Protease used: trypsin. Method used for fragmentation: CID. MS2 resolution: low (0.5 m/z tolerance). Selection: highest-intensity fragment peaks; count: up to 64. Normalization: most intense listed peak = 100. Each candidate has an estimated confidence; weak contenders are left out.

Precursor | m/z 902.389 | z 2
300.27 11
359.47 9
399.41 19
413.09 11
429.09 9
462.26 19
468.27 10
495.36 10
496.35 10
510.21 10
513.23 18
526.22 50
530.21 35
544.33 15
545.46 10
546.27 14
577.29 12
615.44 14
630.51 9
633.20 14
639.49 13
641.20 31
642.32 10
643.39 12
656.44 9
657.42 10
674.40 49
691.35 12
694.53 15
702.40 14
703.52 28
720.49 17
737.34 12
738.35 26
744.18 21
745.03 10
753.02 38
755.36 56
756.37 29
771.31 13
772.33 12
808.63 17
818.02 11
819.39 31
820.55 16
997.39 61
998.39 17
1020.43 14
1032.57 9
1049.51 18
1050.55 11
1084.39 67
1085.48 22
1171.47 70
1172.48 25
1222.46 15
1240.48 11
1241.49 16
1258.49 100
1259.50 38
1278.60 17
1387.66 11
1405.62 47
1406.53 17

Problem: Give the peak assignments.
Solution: y4 526.22, y5 641.20, y6 755.36, y8 997.39, y9 1084.39, y10 1171.47, y11 1258.49, y12 1405.62, y12^2 703.52, y13^2 753.02, b3 300.27, b5 546.27, b6 633.20, b7 720.49, b10 1049.51, b12 1278.60, y6-H2O 737.34, y11-H2O 1240.48, y11-NH3 1241.49, b7-H2O 702.40, b10-NH3 1032.57, y5 13C 642.32, y6 13C 756.37, y8 13C 998.39, b10 13C 1050.55, y9 13C 1085.48, y10 13C 1172.48, y11 13C 1259.50, y12 13C 1406.53

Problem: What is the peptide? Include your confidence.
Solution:
1) GIEVFSSSNQNDGM[+15.9949]M[+15.9949]R 0.99